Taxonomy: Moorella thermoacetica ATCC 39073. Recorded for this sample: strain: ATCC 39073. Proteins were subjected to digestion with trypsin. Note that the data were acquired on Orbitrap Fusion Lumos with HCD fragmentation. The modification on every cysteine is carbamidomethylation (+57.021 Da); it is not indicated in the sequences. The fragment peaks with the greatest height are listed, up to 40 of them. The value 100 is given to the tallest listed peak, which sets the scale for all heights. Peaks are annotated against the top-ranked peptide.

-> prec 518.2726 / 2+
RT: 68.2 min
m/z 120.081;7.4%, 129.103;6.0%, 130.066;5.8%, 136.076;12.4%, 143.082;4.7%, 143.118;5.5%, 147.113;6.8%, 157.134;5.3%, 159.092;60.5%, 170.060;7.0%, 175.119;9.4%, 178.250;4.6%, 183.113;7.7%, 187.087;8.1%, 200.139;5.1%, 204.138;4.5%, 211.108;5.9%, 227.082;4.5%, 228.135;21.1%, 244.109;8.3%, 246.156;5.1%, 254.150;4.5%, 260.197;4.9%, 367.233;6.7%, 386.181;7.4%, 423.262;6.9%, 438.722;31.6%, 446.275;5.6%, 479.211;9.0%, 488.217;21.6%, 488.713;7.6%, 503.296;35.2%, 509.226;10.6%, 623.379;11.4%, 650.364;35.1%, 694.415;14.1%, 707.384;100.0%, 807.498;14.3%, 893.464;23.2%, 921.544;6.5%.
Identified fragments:
175.119 y1
246.156 y2
446.275 y4
503.296 y5
650.364 y6
707.384 y7
893.464 y8
143.082 b2
386.181 b4
438.722 y8-NH3++
244.109 internal WG
120.081 immonium F
159.092 immonium W
What it could be:
1) AAWGFGSIAR - 0.99
Modified residues: none | Monoisotopic mass: 1034.5298 Da | Bonds covered: 7 of 9 | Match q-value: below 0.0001 | Order not shown by the fragments: S7-I8